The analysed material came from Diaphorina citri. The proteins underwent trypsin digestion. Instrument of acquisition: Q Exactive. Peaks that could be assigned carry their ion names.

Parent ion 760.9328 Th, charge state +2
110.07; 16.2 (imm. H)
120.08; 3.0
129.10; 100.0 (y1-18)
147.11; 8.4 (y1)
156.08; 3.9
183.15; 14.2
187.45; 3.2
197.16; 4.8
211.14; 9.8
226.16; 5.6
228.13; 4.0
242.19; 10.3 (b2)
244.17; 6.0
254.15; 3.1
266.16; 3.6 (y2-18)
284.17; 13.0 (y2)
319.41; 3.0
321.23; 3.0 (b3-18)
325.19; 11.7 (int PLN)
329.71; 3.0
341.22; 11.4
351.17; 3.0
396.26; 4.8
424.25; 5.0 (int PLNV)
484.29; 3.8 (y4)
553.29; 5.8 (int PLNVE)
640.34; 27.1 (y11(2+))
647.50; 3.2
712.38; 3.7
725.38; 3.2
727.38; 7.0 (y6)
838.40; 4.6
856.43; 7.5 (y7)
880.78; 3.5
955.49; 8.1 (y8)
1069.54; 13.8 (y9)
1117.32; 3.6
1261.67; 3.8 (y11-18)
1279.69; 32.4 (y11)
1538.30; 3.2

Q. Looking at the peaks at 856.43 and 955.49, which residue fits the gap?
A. With a residue mass of 99.07, valine (V) matches the gap of 99.06.

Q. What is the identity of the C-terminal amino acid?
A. It is lysine (K).

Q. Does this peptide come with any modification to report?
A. No, none.

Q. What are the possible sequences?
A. IKPLNVEGWSIHK (99%)

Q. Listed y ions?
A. y1, y2, y4, y6, y7, y8, y9 and y11.